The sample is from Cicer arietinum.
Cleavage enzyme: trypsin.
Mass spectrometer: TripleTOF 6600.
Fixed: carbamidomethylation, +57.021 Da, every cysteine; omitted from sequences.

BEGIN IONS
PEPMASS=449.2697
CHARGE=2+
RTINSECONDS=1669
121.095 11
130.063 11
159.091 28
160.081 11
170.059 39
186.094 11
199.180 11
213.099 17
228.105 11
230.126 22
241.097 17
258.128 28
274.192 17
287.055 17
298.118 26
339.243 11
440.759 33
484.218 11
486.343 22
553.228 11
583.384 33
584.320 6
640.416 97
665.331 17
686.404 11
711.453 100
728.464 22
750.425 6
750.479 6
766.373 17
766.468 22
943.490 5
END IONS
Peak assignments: [(159.091, "imm W"), (230.126, "a2"), (258.128, "b2"), (274.192, "y2"), (440.759, "precursor-NH3^2"), (486.343, "y4"), (583.384, "y5"), (640.416, "y6"), (711.453, "y7")]
Top candidate: WAGPLVVR, near certain, 99%
Molecular formula: C43H68N12O9 | Precursor error: +1.8 ppm | Share of listed intensity explained: 54% | Bond coverage: 5 of 7 | From protein: Protein PLASTID TRANSCRIPTIONALLY ACTIVE 10 (LOC101502146, A0A1S2Y8T5) | Measured neutral mass: 896.525 Da